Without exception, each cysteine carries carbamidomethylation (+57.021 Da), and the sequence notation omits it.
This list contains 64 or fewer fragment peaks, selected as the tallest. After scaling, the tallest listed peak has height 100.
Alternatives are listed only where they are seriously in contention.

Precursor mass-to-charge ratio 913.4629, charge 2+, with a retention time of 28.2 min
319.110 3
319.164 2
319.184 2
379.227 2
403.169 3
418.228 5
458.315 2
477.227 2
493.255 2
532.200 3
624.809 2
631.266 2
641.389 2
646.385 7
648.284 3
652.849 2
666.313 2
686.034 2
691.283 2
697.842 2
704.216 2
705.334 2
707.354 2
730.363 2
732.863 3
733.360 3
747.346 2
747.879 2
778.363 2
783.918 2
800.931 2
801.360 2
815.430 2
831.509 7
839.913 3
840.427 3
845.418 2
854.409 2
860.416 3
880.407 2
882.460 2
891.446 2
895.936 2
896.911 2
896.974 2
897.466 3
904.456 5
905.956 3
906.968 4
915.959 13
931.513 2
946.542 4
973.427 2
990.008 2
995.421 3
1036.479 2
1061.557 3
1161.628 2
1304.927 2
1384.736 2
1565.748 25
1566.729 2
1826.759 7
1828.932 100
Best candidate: FLTCGSVDDGKSTLIGR
Conf.: 99%
PTMs: only the fixed ones
Molecular formula: C77H128N22O27S
Theoretical neutral mass: 1824.9040 Da
Error: +4.0 ppm
Share of listed intensity explained: 27%
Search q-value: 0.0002
Neutral mass: 1824.911 Da
Stretches of unproven order: G5-V7, G10-K11, S12-T13, L14-R17
Peak annotations:
319.110 3 int. TCG
319.164 2 ?
319.184 2 ?
379.227 2 ?
403.169 3 ?
418.228 5 ?
458.315 2 y4
477.227 2 ?
493.255 2 ?
532.200 3 ?
624.809 2 ?
631.266 2 ?
641.389 2 ?
646.385 7 y6
648.284 3 b6-H2O
652.849 2 y13^2+
666.313 2 ?
686.034 2 ?
691.283 2 ?
697.842 2 ?
704.216 2 ?
705.334 2 ?
707.354 2 ?
730.363 2 ?
732.863 3 y14^2+
733.360 3 y14^2+ M+1
747.346 2 b7-H2O
747.879 2 ?
778.363 2 ?
783.918 2 ?
800.931 2 ?
801.360 2 ?
815.430 2 ?
831.509 7 y8
839.913 3 y16^2+
840.427 3 ?
845.418 2 ?
854.409 2 ?
860.416 3 ?
880.407 2 b8
882.460 2 ?
891.446 2 ?
895.936 2 ?
896.911 2 ?
896.974 2 ?
897.466 3 ?
904.456 5 precursor-H2O^2+
905.956 3 ?
906.968 4 ?
915.959 13 ?
931.513 2 ?
946.542 4 y9
973.427 2 ?
990.008 2 ?
995.421 3 b9
1036.479 2 ?
1061.557 3 y10
1161.628 2 ?
1304.927 2 ?
1384.736 2 ?
1565.748 25 y15
1566.729 2 ?
1826.759 7 ?
1828.932 100 ?

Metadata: Organisms in this study: Saccharomyces cerevisiae and Escherichia coli str. K-12 substr. W3110. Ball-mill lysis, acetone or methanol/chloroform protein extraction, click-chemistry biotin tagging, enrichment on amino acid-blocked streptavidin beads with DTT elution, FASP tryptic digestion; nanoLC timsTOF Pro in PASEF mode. Proteins were digested with trypsin. The experiment used Bruker Daltonics timsTOF series as its mass spectrometer.